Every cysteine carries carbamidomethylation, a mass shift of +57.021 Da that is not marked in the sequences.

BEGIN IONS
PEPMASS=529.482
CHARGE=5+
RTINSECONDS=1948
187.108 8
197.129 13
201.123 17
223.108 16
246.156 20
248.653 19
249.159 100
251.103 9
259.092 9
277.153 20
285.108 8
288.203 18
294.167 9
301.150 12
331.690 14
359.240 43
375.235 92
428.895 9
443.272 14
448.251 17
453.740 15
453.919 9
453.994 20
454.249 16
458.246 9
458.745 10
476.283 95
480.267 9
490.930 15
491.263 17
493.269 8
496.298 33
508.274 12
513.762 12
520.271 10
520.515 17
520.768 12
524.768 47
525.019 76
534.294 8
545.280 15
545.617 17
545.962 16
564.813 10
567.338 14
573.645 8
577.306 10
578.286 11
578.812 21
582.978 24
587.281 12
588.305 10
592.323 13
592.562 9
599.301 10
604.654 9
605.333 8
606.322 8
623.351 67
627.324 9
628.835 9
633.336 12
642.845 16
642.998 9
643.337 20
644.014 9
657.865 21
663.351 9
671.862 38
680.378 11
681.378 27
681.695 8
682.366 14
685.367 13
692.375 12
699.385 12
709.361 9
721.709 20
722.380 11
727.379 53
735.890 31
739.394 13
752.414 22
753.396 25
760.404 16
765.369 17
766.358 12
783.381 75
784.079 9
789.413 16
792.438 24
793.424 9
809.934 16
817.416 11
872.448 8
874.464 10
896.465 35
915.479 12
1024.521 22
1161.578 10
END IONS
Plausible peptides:
1) LYSVHRPVKQCIHQLCFTSLR picked at isotope +1: 0.90
Modified residues: only the fixed ones; Elemental formula: C117H188N36O30S2; Matched intensity: 38%; Bonds covered: 12 of 20; Species: Homo sapiens; Observed mass: 2642.374 Da (M+1 peak)
Peak annotations: 249.159 = a2; 476.283 = y4; 375.235 = y3; 783.381 = y6; 623.351 = y5; 727.379 = y17 3+; 896.465 = y7; 582.978 = b14 3+; 1024.521 = y8; 277.153 = b2; 288.203 = y2; 765.369 = y6-H2O; 809.934 = b13 2+; 789.413 = y19 3+; 760.404 = y18 3+; 739.394 = b6-NH3; 766.358 = y6-NH3; 1161.578 = y9; 480.267 = internal SVHR; 628.835 = y10-H2O 2+; 681.695 = y16 3+; 606.322 = y5-NH3; 605.333 = y5-H2O

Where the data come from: Organism: Homo sapiens. Sample details: strain: primary adipose-derived stem cells; medium: StemPro E8 serum- and albumin-free medium; time: 24 h preconditioning; method: nanoUPLC C18 reversed phase, Q Exactive Plus, positive mode, label-free. The proteins were cleaved with trypsin. Fragmented using HCD.